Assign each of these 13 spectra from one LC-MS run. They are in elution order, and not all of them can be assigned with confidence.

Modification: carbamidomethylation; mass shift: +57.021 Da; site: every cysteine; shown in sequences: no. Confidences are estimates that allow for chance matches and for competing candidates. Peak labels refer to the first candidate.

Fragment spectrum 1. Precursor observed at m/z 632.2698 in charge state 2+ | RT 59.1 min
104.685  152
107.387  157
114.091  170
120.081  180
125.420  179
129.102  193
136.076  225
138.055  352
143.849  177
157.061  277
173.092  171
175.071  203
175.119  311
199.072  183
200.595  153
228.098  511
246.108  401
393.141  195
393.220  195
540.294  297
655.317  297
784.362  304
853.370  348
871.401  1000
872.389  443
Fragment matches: {"175.119": "y1", "393.220": "y3", "540.294": "y4", "655.317": "y5", "784.362": "y6", "871.401": "y7", "175.071": "b2", "246.108": "b3", "393.141": "b4", "853.370": "y7-H2O", "157.061": "b2-H2O", "228.098": "b3-H2O", "120.081": "imm(F)"}
Candidates, best first:
  SSAM[Oxidation]SEDFAFR - 0.99
Chemical formula: C53H78N14O20S; Cleavages seen: 8 of 10

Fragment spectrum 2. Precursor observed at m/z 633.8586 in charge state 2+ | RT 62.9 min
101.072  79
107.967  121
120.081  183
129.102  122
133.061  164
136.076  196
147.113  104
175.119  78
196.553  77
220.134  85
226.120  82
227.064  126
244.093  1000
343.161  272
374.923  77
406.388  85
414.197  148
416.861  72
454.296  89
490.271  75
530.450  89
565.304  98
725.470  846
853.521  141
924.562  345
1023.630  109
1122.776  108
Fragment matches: {"175.119": "y1", "725.470": "y7", "853.521": "y8", "924.562": "y9", "1023.630": "y10", "244.093": "b2", "343.161": "b3", "414.197": "b4", "227.064": "b2-NH3", "226.120": "internal QP", "101.072": "imm(Q)"}
Candidates, best first:
  DQVAQPGAIIVR - 0.90
Chemical formula: C55H95N17O17; Cleavages seen: 5 of 11; Source protein: Large ribosomal subunit protein bL27c (LOC112274372, A9T571); Residues: 75-86

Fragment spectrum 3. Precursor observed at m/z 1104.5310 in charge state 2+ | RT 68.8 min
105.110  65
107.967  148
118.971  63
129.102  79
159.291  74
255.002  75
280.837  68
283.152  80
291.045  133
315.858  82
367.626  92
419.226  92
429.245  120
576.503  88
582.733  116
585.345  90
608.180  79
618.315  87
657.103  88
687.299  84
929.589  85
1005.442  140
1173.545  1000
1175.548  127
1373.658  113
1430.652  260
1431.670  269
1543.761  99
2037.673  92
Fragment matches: {"419.226": "y4", "618.315": "y6", "1005.442": "y10", "1173.545": "y12", "1373.658": "y14", "1543.761": "y16", "129.102": "a2"}
Candidates, best first:
  VGESFGSIGSLPAGSQDQAGQSK picked at isotope +1 - 0.90
Chemical formula: C92H147N27O36; Cleavages seen: 6 of 22; Source protein: Uncharacterized protein (LOC112291947, A0A2K1JH32); Residues: 219-241

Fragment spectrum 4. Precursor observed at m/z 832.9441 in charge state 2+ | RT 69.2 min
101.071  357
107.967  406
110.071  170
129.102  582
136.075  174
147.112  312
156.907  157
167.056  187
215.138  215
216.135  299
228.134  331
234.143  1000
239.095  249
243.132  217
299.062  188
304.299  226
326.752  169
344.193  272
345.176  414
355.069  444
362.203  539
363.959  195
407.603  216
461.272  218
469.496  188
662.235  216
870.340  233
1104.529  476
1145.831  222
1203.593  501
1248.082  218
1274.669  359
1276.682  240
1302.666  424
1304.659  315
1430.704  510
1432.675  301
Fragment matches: {"147.112": "y1", "234.143": "y2", "362.203": "y3", "461.272": "y4", "243.132": "b2", "1104.529": "b10", "1203.593": "b11", "1302.666": "b12", "1430.704": "b13", "129.102": "y1-H2O", "216.135": "y2-H2O", "344.193": "y3-H2O", "345.176": "y3-NH3", "1276.682": "y11-NH3", "215.138": "a2", "228.134": "internal VQ", "101.071": "imm(Q)"}
Candidates, best first:
  LEGAFRPFGEVVQSK picked at isotope +1 - 0.90
Chemical formula: C76H118N20O22; Cleavages seen: 6 of 14

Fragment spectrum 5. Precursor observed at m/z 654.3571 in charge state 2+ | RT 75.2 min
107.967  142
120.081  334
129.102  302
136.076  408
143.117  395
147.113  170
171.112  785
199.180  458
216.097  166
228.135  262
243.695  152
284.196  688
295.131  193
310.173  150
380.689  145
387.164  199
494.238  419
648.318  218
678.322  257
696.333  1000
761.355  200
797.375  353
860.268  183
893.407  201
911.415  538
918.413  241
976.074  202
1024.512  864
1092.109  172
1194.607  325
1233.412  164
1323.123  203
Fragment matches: {"147.113": "y1", "310.173": "y2", "696.333": "y5", "797.375": "y6", "911.415": "y7", "1024.512": "y8", "1194.607": "y10", "171.112": "b2", "284.196": "b3", "129.102": "y1-H2O", "494.238": "y3-H2O", "678.322": "y5-H2O", "893.407": "y7-H2O", "143.117": "a2", "216.097": "internal NT", "228.135": "internal LN", "387.164": "internal PSW[Oxidation]", "136.076": "imm(Y)"}
Candidates, best first:
  IGILNTPSW[Oxidation]YK - 0.60
  IGILNTP[Oxidation]SWYK - 0.10
The peaks do not settle the modification site.

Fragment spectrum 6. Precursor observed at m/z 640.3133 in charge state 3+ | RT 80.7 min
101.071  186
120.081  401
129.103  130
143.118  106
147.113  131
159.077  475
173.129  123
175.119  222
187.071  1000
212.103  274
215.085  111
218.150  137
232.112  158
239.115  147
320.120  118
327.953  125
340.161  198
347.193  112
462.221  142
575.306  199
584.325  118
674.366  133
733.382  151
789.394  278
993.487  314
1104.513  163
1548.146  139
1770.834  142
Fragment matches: {"147.113": "y1", "218.150": "y2", "347.193": "y3", "462.221": "y4", "575.306": "y5", "674.366": "y6", "789.394": "y7", "993.487": "y9", "187.071": "b2", "129.103": "y1-H2O", "1104.513": "y10-NH3", "159.077": "a2", "212.103": "internal PN", "340.161": "internal PNQ", "101.071": "imm(Q)", "120.081": "imm(F)"}
Candidates, best first:
  DAAPNQSLQGFDVIDEAK picked at isotope +1 - 0.98
Chemical formula: C82H128N22O31; Cleavages seen: 9 of 17; Source protein: Peroxidase (LOC112295827, A0A2K1IYM6); Residues: 94-111

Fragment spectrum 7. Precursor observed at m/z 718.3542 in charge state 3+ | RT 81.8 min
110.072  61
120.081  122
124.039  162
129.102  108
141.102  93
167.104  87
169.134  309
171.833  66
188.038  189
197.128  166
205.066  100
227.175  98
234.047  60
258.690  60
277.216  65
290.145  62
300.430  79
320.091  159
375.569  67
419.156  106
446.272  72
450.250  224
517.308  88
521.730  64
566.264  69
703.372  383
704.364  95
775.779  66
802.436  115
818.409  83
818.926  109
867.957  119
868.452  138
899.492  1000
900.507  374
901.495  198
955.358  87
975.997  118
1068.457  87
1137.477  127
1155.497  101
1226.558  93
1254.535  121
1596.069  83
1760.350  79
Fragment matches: {"446.272": "y4", "517.308": "y5", "703.372": "y7", "802.436": "y8", "899.492": "y9", "450.250": "y9++", "818.409": "y17++", "867.957": "y18++", "205.066": "b2", "320.091": "b3", "419.156": "b4", "1068.457": "b11", "1155.497": "b12", "1137.477": "b12-H2O", "169.134": "internal VP-CO", "197.128": "internal VP", "868.452": "y18++ iso1"}
Candidates, best first:
  GM[Oxidation]DVVDTGAALSVPVGEATLGR, carrying a sodium ion in place of a proton (+21.982 Da) at an undetermined site - 0.90
Source protein: ATP synthase subunit beta, chloroplastic (atpB, P80658); Residues: 88-109

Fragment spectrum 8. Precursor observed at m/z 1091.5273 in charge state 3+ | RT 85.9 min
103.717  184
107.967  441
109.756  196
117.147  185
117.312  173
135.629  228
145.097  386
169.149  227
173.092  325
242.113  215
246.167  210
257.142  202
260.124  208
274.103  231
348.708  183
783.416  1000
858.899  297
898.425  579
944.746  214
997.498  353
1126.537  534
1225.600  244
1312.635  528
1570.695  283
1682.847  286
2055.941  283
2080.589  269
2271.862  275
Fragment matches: {"783.416": "y6", "898.425": "y7", "997.498": "y8", "1126.537": "y9", "1225.600": "y10", "1312.635": "y11", "1682.847": "y15", "173.092": "b2", "260.124": "b3", "242.113": "b3-H2O", "145.097": "a2"}
Candidates, best first:
  TASEGGFQNN[Deamidated]AVATAAVLDAASVEVN[Deamidated]GRPYYK - 0.30
  TASEGGFQN[Deamidated]NAVATAAVLDAASVEVN[Deamidated]GRPYYK - 0.30
  TASEGGFQNNAVATAAVLDAASVEVN[Deamidated]GRPYYK picked at isotope +1 - 0.15
  TASEGGFQ[Deamidated]NNAVATAAVLDAASVEVN[Deamidated]GRPYYK - 0.10
Source protein: 23 kDa subunit of oxygen evolving system of photosystem II (LOC112288622, A0A2K1JUF3); Residues: 181-212

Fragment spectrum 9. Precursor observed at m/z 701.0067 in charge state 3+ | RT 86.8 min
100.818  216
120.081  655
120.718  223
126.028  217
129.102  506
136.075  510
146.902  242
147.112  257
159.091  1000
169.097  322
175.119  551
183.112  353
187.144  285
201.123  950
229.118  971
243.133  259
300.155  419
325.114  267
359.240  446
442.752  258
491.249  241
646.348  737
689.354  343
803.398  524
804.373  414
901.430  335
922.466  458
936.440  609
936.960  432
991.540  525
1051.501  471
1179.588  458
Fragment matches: {"175.119": "y1", "359.240": "y3", "646.348": "y6", "922.466": "y8", "1051.501": "y9", "1179.588": "y10", "936.440": "y16++", "229.118": "b2", "300.155": "b3", "201.123": "a2", "243.133": "internal EL", "120.081": "imm(F)", "136.075": "imm(Y)"}
Candidates, best first:
  LDASEELYKEFETADLAR picked at isotope +1 - 0.90
Chemical formula: C92H142N22O34; Cleavages seen: 8 of 17; Source protein: Nop domain-containing protein (LOC112288739, A0A2K1JUQ8); Residues: 22-39

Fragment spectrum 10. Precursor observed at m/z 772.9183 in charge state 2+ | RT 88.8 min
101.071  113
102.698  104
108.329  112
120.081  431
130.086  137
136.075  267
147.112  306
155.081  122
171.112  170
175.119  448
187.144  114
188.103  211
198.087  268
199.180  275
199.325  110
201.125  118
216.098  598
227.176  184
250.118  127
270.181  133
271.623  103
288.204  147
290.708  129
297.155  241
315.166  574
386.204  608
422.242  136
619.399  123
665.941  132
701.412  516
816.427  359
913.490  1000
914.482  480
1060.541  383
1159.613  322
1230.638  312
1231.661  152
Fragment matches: {"175.119": "y1", "288.204": "y2", "701.412": "y6", "816.427": "y7", "913.490": "y8", "1159.613": "y10", "216.098": "b2", "315.166": "b3", "386.204": "b4", "198.087": "b2-H2O", "297.155": "b3-H2O", "188.103": "a2", "171.112": "internal VA", "201.125": "internal TV", "270.181": "internal VAV", "120.081": "imm(F)"}
Candidates, best first:
  NTVAVFPN[Deamidated]GWVAIR - 0.99
Chemical formula: C72H109N19O19; Cleavages seen: 8 of 13; Source protein: L-ascorbate oxidase (LOC112280552, A0A2K1KTP9); Residues: 515-528

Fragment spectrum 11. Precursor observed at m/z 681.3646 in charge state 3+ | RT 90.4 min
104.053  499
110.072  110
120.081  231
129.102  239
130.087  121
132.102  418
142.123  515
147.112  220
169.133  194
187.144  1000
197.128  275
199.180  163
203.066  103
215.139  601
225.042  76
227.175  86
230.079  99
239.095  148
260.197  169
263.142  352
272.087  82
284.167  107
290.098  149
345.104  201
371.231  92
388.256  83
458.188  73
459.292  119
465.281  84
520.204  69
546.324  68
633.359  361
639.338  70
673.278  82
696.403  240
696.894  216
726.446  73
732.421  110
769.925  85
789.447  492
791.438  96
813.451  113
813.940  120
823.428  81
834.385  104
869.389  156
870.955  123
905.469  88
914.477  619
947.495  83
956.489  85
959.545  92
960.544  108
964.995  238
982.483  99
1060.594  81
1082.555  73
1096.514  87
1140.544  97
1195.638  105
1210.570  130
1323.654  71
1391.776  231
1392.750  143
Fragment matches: no ion series assigned
Candidates, best first: none found

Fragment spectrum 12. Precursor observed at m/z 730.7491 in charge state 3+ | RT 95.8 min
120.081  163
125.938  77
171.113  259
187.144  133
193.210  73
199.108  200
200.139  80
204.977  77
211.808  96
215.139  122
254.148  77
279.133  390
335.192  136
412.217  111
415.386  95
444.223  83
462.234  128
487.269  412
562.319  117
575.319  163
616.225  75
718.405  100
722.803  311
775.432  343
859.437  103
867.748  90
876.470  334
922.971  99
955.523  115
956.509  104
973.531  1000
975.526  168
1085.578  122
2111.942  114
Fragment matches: {"335.192": "y3", "562.319": "y5", "718.405": "y7", "973.531": "y10", "487.269": "y10++", "215.139": "b2", "575.319": "b6", "775.432": "b8", "955.523": "y10-H2O", "956.509": "y10-NH3", "254.148": "b3-H2O", "187.144": "a2", "171.113": "internal IG", "199.108": "internal PT", "412.217": "internal PTGGV", "120.081": "imm(F)"}
Candidates, best first:
  ITGFGVLSTIGGLPTGGVQVTSK picked at isotope +1 - 0.90
Chemical formula: C98H165N25O31; Cleavages seen: 7 of 22; Source protein: Dirigent protein (LOC112283835, A0A2K1KEM1); Residues: 87-109

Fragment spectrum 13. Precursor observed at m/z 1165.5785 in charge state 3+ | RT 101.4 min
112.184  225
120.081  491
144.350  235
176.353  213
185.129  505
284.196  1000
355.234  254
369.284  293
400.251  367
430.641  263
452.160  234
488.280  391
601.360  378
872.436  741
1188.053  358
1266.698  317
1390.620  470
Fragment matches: {"400.251": "y4", "872.436": "y9", "1188.053": "y23++", "1390.620": "y26++", "185.129": "b2", "284.196": "b3", "601.360": "b6", "120.081": "imm(F)"}
Candidates, best first:
  LAVIGFLFEEGGESEFLAQ[Deamidated]FAHEVPSSNSPGVK picked at isotope +1 - 0.60

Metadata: The study covers Physcomitrium patens and Arabidopsis thaliana. The proteins were cleaved with trypsin. Instrument: Q Exactive.